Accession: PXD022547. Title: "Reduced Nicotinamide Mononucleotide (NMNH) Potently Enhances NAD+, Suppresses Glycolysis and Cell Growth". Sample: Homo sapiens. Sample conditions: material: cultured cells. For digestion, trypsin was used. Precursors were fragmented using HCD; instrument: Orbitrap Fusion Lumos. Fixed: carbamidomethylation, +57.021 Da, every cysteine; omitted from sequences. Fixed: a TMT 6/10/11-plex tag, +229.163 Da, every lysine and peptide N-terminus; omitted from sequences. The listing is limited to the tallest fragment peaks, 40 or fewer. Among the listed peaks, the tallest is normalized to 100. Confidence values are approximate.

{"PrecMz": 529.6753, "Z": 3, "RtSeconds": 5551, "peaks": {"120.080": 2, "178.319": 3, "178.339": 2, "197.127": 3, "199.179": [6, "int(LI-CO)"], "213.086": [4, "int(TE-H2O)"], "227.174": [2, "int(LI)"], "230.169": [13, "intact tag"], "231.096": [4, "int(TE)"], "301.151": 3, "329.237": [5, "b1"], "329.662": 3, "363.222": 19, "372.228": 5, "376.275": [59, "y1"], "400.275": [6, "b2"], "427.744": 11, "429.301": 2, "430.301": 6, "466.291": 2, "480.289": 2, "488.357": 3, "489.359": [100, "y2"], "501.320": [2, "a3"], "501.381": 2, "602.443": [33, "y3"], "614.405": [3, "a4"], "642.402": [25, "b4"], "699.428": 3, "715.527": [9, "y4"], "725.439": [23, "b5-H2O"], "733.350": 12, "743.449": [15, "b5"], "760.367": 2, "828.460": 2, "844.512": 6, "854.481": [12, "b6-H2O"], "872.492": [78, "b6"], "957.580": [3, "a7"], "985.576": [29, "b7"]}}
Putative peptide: VAEITELILK - high
Modified residues: only the fixed ones; Matched intensity: 82%; Bond coverage: 8 of 9; Source protein: Exosome complex component RRP45 (EXOSC9, Q06265); Organism: Homo sapiens